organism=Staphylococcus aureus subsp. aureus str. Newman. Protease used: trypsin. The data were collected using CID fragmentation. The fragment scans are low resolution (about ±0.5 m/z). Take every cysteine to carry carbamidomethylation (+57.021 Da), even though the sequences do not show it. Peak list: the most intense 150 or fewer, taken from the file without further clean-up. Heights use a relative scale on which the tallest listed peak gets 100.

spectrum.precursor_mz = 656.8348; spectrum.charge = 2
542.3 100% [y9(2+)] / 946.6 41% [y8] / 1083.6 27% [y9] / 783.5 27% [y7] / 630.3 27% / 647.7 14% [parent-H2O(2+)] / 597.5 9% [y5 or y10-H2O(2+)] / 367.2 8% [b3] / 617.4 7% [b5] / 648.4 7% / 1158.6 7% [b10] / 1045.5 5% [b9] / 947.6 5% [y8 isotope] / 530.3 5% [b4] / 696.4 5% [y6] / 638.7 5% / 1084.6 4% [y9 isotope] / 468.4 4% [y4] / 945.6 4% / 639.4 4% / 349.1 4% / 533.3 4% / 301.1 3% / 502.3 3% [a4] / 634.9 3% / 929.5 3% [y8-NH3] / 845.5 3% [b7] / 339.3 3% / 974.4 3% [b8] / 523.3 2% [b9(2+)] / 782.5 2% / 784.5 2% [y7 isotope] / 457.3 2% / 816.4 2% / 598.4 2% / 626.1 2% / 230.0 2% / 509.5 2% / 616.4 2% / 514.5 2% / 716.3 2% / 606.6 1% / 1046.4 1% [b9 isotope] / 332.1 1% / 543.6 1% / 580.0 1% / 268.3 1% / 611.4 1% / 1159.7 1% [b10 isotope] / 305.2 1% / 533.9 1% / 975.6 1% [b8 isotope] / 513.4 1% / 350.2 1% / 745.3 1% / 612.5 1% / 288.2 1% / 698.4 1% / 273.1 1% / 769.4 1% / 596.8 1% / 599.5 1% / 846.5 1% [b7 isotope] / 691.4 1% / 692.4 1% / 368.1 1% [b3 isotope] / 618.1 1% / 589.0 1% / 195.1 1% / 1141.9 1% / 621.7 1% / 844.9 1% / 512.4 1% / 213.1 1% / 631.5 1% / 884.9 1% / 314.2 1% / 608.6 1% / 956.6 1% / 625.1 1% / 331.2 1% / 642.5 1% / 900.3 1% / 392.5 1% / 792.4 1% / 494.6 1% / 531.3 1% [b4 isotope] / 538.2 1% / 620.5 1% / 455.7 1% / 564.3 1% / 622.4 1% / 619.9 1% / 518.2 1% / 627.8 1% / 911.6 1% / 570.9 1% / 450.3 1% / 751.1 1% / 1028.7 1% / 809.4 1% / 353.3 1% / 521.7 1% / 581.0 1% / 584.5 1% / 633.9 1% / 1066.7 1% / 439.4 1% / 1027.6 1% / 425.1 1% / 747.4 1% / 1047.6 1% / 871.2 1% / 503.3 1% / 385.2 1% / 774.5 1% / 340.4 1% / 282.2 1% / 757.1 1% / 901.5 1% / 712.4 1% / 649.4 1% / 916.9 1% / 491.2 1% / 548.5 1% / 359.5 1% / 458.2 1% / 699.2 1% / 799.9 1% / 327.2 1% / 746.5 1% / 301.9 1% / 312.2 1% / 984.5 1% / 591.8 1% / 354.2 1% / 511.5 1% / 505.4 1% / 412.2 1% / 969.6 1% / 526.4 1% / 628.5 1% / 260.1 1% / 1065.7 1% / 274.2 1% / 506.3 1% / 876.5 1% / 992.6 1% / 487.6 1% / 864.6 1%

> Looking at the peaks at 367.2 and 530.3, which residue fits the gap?
The separation is 163.1, consistent with tyrosine (Y) at residue mass 163.1.

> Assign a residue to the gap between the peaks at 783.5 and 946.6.
The observed gap, 163.1, agrees with the residue mass of tyrosine (Y), 163.1.

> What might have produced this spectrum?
{"TQHYSVEEAIK(+8.01)": "99%"}

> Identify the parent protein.
Large ribosomal subunit protein uL1 (rplA, A6QEJ0), residues 18 to 28.